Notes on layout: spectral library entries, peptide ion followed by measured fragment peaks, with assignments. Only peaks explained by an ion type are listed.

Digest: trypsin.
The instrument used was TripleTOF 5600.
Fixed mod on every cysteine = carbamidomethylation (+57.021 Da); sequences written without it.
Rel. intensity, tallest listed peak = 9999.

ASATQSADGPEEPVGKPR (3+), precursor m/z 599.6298
[101.071:481] [Q immonium]
[141.068:743] [b2-H2O]
[155.083:525] [int GP]
[159.075:1206] [b2]
[186.122:699] [int GK]
[212.104:1745] [b3-H2O]
[227.103:961] [int PE]
[230.113:612] [b3]
[327.205:568] [y6 2+]
[331.158:833] [b4]
[356.146:918] [int PEE]
[382.242:701] [int PVGK]
[441.210:974] [b5-H2O]
[457.287:2900] [y4]
[504.784:699] [y9 2+]
[556.352:1323] [y5]
[653.407:9999] [y6]
[764.445:504] [y7-H2O]
[782.450:2296] [y7]
[819.923:535] [y16 2+]
[893.483:502] [y8-H2O]
[894.473:152] [y8-NH3]
[911.493:578] [y8]
[1008.541:1463] [y9]
[1065.566:2658] [y10]
[1180.599:864] [y11]
[1251.638:953] [y12]
[1338.668:2722] [y13]
[1449.716:627] [y14-NH3]
[1466.712:867] [y14]
[1567.759:1302] [y15]
Confidence: confident

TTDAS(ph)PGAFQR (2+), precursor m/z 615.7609
[175.116:1438] [y1]
[203.106:1671] [b2]
[286.155:398] [y2-NH3]
[318.128:960] [b3]
[450.243:1582] [y3]
[458.189:637] [b5-H3PO4]
[521.281:693] [y4]
[566.773:924] [precursor-H3PO4 2+]
[578.299:1194] [y5]
[675.354:9999] [y6]
[744.376:1941] [y7-H3PO4]
[815.417:3413] [y8-H3PO4]
[913.401:945] [y8]
[930.430:2154] [y9-H3PO4]
[1028.417:478] [y9]
Confidence: confident

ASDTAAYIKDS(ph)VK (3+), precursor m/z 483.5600
[129.103:8744] [y1-H2O]
[130.083:2658] [y1-NH3]
[131.082:7787] [a2]
[136.078:9369] [Y immonium]
[159.078:3003] [b2]
[246.184:2629] [y2]
[270.109:7363] [int DTA-H2O]
[288.118:3650] [int DTA]
[306.143:2004] [int AAY]
[315.203:2754] [y3-H3PO4]
[357.143:2121] [b4-H2O]
[359.151:2281] [int DTAA]
[430.233:9999] [y4-H3PO4]
[446.186:1499] [b5]
[520.276:1380] [int YIKD]
[558.326:8681] [y5-H3PO4]
[588.281:2263] [y10 2+]
[656.297:2035] [y5]
[671.404:6484] [y6-H3PO4]
[680.291:749] [b7]
[769.388:3496] [y6]
[834.469:6054] [y7-H3PO4]
[905.501:6118] [y8-H3PO4]
[932.430:2494] [y7]
[976.539:1997] [y9-H3PO4]
[1003.477:1997] [y8]
[1074.518:866] [y9]
[1077.597:2820] [y10-H3PO4]
[1192.632:3994] [y11-H3PO4]
[1279.666:1787] [y12-H3PO4]
[1290.597:3508] [y11]
[1377.619:2912] [y12]
Confidence: confident

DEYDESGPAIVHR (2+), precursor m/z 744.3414
[175.120:1987] [y1]
[217.085:6254] [a2]
[245.080:6757] [b2]
[279.098:1955] [int YD]
[312.177:3911] [y2]
[408.143:3200] [b3]
[411.252:7494] [y3]
[505.157:1600] [b4-H2O]
[523.157:1955] [b4]
[652.207:1955] [b5]
[692.413:6757] [y6]
[749.435:7226] [y7]
[965.514:5898] [y9]
[1077.420:1600] [b10]
[1080.545:9999] [y10]
[1226.584:1600] [y11-NH3]
Confidence: confident